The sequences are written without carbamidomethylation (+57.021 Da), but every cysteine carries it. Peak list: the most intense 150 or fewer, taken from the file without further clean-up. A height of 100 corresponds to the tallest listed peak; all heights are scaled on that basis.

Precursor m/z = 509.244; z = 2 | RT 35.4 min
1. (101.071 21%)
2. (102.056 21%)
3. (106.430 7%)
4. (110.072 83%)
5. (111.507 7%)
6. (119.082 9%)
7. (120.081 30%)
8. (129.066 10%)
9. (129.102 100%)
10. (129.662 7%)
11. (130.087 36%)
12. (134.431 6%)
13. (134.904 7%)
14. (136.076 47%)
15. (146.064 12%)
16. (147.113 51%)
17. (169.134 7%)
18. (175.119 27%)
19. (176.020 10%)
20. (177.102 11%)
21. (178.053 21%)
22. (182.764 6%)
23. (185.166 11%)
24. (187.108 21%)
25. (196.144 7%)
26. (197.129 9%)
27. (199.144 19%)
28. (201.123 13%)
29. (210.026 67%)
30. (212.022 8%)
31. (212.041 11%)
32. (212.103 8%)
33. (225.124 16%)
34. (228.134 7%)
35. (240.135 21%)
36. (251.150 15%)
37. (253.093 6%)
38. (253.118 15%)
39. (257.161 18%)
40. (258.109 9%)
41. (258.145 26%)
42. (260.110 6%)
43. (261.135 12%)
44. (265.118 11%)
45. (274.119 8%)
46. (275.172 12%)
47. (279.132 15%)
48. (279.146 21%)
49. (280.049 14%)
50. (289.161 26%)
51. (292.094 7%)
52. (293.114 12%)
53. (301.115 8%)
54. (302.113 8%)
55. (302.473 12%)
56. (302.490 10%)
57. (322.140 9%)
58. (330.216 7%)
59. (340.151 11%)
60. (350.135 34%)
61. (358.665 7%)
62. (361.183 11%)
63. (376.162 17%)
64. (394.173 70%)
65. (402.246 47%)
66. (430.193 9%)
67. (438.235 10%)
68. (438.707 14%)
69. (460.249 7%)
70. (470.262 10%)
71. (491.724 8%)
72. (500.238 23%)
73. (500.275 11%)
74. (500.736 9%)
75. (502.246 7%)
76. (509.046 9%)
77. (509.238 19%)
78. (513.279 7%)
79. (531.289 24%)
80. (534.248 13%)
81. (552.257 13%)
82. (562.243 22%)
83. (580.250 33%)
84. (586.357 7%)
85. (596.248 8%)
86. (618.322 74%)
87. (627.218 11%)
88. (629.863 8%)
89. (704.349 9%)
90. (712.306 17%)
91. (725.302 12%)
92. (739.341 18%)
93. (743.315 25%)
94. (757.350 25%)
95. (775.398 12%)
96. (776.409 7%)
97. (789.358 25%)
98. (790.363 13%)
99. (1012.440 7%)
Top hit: [+27.9949]-IHDWYQK
Match confidence: 0.85
Lower-ranked matches: none of these, 0.15
Mods: formylation on the N-terminus
Molecular formula: C48H64N12O13
Calculated mass: 1016.4716 Da
Share of listed intensity explained: 41%
Protein's organism: Homo sapiens
Residues whose order the peaks leave open: none
Matched peaks:
y1: 147.113
y2: 275.172
y3: 438.235
y5: 739.341
y6²⁺: 438.707
b2: 279.146
b3: 394.173
b4: 580.250
b5: 743.315
y1-H2O: 129.102
y1-NH3: 130.087
y2-H2O: 257.161
y2-NH3: 258.145
y6-NH3²⁺: 430.193
b2-H2O: 261.135
b3-H2O: 376.162
b4-H2O: 562.243
b5-H2O: 725.302
a2: 251.150
a4: 552.257
prec-H2O²⁺: 500.238
imm Q: 101.071
imm H: 110.072
imm Y: 136.076
prec-H2O²⁺+i: 500.736

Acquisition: This one is from Homo sapiens. The sample: material: skin epidermis. For digestion, trypsin was used. Mass spectrometer Q Exactive, fragmentation HCD.